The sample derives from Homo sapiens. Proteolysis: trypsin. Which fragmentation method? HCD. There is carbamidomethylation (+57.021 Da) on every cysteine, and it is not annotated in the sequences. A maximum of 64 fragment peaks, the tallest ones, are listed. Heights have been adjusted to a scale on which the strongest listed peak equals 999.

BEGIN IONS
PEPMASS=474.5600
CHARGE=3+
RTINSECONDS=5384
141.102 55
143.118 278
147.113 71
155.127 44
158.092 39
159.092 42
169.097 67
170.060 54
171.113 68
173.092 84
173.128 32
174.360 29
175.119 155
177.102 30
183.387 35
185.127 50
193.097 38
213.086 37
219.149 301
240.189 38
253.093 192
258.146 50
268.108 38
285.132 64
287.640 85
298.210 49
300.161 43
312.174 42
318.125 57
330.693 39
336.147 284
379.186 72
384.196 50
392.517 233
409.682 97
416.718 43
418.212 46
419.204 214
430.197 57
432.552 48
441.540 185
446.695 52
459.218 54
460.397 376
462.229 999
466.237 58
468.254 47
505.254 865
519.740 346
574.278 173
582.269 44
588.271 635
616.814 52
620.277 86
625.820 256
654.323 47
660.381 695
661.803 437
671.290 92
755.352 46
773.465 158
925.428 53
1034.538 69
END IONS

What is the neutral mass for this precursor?
Evaluating 3 × (m/z − 1.00728) gives 1420.658 Da.

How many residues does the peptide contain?
11 amino acid residues.

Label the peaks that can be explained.
  175.119 y1 +R
  505.254 y4 +GLC
  620.277 y5 +N[Deamidated]
  462.229 y7^2 +FR
  519.740 y8^2 +D
  588.271 y9^2 +H
  392.517 y9^3
  661.803 y10^2 +F
  441.540 y10^3
  384.196 b3 +VFH
  459.218 b7^2
  158.092 y1-NH3
  318.125 y2-NH3
  219.149 a2
  143.118 internal GL-CO
  171.113 internal GL
  253.093 internal HD
  285.132 internal FH
  419.204 internal DFR

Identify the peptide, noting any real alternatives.
VFHDFRN[Deamidated]GLCR, probability 0.90